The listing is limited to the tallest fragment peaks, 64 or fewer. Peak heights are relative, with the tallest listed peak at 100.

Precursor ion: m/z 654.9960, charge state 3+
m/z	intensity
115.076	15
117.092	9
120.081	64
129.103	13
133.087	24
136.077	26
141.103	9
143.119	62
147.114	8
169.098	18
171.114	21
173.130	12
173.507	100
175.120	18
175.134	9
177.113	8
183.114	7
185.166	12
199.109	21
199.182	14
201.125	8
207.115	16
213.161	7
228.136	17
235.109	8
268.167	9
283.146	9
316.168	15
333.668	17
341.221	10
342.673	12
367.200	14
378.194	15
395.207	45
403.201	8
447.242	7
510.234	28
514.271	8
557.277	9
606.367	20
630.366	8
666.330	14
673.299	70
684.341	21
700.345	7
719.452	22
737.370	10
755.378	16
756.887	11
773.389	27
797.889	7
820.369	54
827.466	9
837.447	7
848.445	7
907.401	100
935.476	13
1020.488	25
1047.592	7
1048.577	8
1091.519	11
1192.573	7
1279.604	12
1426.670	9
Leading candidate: GIPTPAFSTALSFYDGYR
How sure: 99%
Mods: none | Chemical formula: C92H131N21O27 | Mass error: +7.0 ppm | Cleavages seen: 14 of 17 | Organism: Saccharomyces cerevisiae | Measured neutral mass: 1961.966 Da | Termini: one end was not made by the enzyme | Residues the ladder does not order: G1-I2, P5-A6, G16-Y17
Ion assignments: 175.12: y1; 395.21: y3; 510.23: y4; 673.30: y5; 820.37: y6; 907.40: y7; 1020.49: y8; 1091.52: y9; 1192.57: y10; 1279.60: y11; 1426.67: y12; 797.89: y14²⁺; 171.11: b2; 268.17: b3; 143.12: a2; 141.10: int(PA-CO); 169.10: int(PA); 173.13: int(LS-CO); 183.11: int(LS-H2O); 199.11: int(PT); 201.13: int(LS); 207.12: int(FS-CO); 235.11: int(FS); 316.17: int(PAF); 367.20: int(PTPA); 403.20: int(PAFS); 514.27: int(PTPAF); 120.08: immonium F; 136.08: immonium Y

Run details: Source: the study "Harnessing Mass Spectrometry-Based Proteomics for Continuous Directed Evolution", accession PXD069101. Biological source: Saccharomyces cerevisiae. Experimental condition: method: nano C18 LC, Orbitrap Fusion DDA, label-free. Digestion was done with trypsin. The peptide ions were fragmented by HCD.